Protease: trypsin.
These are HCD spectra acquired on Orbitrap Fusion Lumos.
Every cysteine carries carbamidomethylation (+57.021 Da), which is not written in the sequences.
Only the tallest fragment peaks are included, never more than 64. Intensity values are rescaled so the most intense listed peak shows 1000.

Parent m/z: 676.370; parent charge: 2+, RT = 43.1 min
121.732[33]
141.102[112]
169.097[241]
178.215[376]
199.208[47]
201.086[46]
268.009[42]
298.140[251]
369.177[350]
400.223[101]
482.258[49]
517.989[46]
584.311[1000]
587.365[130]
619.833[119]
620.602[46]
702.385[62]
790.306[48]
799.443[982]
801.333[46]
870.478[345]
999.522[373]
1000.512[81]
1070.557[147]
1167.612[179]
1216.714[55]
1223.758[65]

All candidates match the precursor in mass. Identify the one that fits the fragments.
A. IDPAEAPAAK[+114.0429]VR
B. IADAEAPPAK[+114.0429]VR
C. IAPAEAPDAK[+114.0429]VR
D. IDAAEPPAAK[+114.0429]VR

Option C. The b and y ion matches total 2 for A, 4 for B, 11 for C and 2 for D.

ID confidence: 99%
Peak annotations: y4 (587.365), y5 (702.385), y6 (799.443), y6^2 (400.223), y7 (870.478), y8 (999.522), y9 (1070.557), y10 (1167.612), y10^2 (584.311), y11^2 (619.833), b5 (482.258), internal-AP-28 (141.102), internal-AP (169.097), internal-AE (201.086), internal-PAE (298.140), internal-APAE (369.177)